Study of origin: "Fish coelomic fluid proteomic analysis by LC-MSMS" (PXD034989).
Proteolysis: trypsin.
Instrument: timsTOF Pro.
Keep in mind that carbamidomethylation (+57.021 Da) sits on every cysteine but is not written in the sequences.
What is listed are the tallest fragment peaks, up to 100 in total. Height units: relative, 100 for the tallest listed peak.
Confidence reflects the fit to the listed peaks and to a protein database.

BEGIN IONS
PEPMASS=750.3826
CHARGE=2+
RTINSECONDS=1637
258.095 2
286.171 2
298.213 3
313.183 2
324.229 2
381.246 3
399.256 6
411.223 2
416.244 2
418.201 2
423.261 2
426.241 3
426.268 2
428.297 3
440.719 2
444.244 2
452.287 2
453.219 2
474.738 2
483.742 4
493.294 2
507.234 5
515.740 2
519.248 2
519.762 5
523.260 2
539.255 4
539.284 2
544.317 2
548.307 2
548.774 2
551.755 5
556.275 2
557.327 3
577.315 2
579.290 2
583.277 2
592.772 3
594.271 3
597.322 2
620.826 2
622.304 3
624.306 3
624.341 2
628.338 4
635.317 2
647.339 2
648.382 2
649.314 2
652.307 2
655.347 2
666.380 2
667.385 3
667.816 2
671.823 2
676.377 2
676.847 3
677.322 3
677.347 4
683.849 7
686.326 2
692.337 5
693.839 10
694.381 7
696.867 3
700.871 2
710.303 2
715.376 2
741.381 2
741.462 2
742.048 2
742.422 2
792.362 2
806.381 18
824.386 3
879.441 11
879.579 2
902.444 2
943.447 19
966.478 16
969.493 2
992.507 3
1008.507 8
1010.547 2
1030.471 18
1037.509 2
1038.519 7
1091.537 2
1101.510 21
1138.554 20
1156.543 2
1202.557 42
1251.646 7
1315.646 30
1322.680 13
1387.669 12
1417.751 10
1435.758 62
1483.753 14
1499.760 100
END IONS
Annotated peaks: 692.337 [y6], 806.381 [y7 +N], 943.447 [y8 +H], 1030.471 [y9 +S], 515.740 [y9(2+)], 1101.510 [y10 +A], 1202.557 [y11 +T], 1315.646 [y12 +L], 693.839 [y13(2+) +A], 298.213 [b3 +IAL], 399.256 [b4 +T], 557.327 [b6 +AS], 694.381 [b7 +H], 1008.507 [b10 +NAE], 628.338 [y6-64], 879.441 [y8-64], 966.478 [y9-64], 483.742 [y9-64(2+)], 507.234 [y9-17(2+)], 1037.509 [y10-64], 1138.554 [y11-64], 592.772 [y11-18(2+)], 1251.646 [y12-64], 649.314 [y12-18(2+)], 1322.680 [y13-64], 381.246 [b4-18], 452.287 [b5-18], 676.377 [b7-18], 741.381 [prec-18(2+)], 1499.760 [prec]
Peptide call: IALTASHNAELM(+15.99)GR (confidence 0.99)
Mods: oxidation on M12
Molecular formula: C62H106N20O21S
Monoisotopic mass: 1498.7562 Da
Mass error: -3.7 ppm
Explained intensity: 61%
Bonds covered: 9 of 13
Precursor neutral mass: 1498.751 Da
Residues the ladder does not order: A9-E10, L11-R14